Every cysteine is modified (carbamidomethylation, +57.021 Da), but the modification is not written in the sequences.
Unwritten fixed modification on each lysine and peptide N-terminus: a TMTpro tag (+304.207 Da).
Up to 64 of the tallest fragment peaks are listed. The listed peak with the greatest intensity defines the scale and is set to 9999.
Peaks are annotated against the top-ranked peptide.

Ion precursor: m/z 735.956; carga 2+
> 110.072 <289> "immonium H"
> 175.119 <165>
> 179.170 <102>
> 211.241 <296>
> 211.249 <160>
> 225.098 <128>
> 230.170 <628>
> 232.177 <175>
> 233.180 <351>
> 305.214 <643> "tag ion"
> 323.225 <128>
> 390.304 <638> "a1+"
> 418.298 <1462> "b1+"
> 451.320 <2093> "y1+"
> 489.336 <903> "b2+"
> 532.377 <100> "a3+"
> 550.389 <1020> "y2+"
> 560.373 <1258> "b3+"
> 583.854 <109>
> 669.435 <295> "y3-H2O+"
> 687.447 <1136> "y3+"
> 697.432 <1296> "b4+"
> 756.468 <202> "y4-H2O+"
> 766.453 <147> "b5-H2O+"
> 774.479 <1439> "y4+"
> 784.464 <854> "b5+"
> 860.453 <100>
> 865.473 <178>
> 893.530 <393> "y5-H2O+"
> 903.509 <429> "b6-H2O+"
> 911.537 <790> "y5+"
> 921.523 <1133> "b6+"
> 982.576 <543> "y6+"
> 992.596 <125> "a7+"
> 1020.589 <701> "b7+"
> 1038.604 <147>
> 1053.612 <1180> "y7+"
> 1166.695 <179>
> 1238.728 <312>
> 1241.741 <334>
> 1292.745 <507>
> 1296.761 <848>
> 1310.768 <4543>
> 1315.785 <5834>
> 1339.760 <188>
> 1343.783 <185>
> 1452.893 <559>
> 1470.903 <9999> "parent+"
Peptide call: IAAHSHVK 0.99
Modifications: only the fixed ones
Matched intensity: 64%
Cleavages seen: 7 of 7
Protein match: RuvB-like helicase (RUVBL1, A0A9F2N9D4)
Position in protein: 15-22
Taxon: Python bivittatus
Order not fixed by the main ion series: none

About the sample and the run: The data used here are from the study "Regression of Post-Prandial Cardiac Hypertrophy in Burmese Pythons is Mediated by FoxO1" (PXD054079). Material from Python bivittatus was analysed. Sample conditions: material: heart ventricle tissue; mixed: pooled feeding timepoints (TMT multiplex). The protein sample was treated with trypsin for digestion. Analysis was carried out on Q Exactive HF-X. Charge deconvolution was applied to those fragments whose charge was readable.